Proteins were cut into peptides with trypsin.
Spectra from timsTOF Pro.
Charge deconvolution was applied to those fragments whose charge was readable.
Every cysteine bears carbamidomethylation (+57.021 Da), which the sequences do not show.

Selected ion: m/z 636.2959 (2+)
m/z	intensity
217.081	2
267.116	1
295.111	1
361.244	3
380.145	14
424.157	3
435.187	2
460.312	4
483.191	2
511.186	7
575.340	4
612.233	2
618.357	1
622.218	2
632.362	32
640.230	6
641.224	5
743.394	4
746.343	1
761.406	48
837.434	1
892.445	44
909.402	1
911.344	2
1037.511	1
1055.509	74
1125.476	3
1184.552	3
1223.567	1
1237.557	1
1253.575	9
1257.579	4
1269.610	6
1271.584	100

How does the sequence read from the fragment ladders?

Converting the precursor at m/z 636.2959 (2+) to neutral mass gives 1270.577 Da.

y series, read from the C-terminus, beginning at water plus a proton (19.018):
y(n) 361.244: +342.226 = an open gap
y(n) 460.312: +99.068 = V
y(n) 575.340: +115.028 = D
y(n) 632.362: +57.022 = G
y(n) 761.406: +129.044 = E
y(n) 892.445: +131.039 = M
y(n) 1055.509: +163.064 = Y
y(n) 1184.552: +129.043 = E
The gap from the last y ion to the whole peptide (MH+) is 87.03, which corresponds to S

b series (read from the N-terminus; start 1.007, a proton):
b2 217.081: +216.074 = a gap (could be D + T, or E + S, in either order)
b3 380.145: +163.064 = Y
b4 511.186: +131.041 = M
b5 640.230: +129.044 = E
b(n) 911.344: +271.114 = a gap (could be D + R, in either order)
b(n) 1125.476: +214.132 = a gap (could be L/I + T, in either order)
From the final b ion to the whole peptide (MH+ minus water): 128.10 = K

These singly charged ions give only part of the sequence: SEYMEGDV<gap 214.132>K.

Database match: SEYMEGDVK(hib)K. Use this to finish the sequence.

K(hib) weighs 214.132, for the gap of 214.132.
Calculated mass 1270.575 Da; observed 1270.577 Da.

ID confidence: 0.90
Annotated peaks: 217.081 (b2), 267.116 (internal-YM-CO), 295.111 (internal-YM), 361.244 (y2), 380.145 (b3), 424.157 (internal-EYM), 460.312 (y3), 483.191 (a4), 511.186 (b4), 575.340 (y4), 612.233 (a5), 622.218 (b5-H2O), 632.362 (y5), 640.230 (b5), 743.394 (y6-H2O), 761.406 (y6), 892.445 (y7), 911.344 (b8), 1055.509 (y8), 1125.476 (b9), 1184.552 (y9), 1271.584 (prec)